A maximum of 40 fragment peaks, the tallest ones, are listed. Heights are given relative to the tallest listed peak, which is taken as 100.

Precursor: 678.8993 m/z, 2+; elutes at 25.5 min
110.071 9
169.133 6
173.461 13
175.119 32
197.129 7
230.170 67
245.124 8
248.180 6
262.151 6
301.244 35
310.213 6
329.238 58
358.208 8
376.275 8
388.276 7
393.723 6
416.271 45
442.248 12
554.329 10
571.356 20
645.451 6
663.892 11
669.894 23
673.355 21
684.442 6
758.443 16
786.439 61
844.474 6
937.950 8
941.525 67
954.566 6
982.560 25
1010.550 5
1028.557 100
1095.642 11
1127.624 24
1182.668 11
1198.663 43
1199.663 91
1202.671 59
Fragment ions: 175.119 -> y1 +R, 262.151 -> y2 +S, 571.356 -> y5 +PVL, 684.442 -> y6 +L, 844.474 -> y7 +C[Carbamidomethyl], 941.525 -> y8 +P, 1028.557 -> y9 +S, 329.238 -> b1 +[TMT6plex]-V, 416.271 -> b2 +S, 673.355 -> b4 +PC[Carbamidomethyl], 786.439 -> b5 +L, 982.560 -> b7 +PV, 1095.642 -> b8 +L, 1182.668 -> b9 +S, 245.124 -> y2-NH3, 358.208 -> y3-NH3, 554.329 -> y5-NH3, 1010.550 -> y9-H2O, 301.244 -> a1, 388.276 -> a2, 758.443 -> a5, 954.566 -> a7, 669.894 -> precursor-H2O^2+, 169.133 -> internal-PV-CO, 197.129 -> internal-PV, 310.213 -> internal-LPV, 230.170 -> cleaved tag
Best hit: [TMT6plex]-VSPC[Carbamidomethyl]LPVLSR, firm, 99%
Modifications: a TMT 6/10/11-plex tag on the N-terminus and carbamidomethylation on C4
Calculated monoisotopic mass: 1355.7798 Da
Intensity explained: 70%
Backbone bonds with an ion: 8 of 9
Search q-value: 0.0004
From protein: Importin subunit alpha-7 (KPNA6, O60684)
Location: 250-259
Species: Homo sapiens
Neutral mass: 1355.784 Da

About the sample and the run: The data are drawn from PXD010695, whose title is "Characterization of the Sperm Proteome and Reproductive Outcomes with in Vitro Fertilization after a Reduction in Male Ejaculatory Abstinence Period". Source species: Homo sapiens. Experimental condition: material: sperm from semen; clinical group: normal. Peptides were generated by digestion with trypsin. The fragmentation method was HCD, and the measurements were made on Orbitrap Fusion.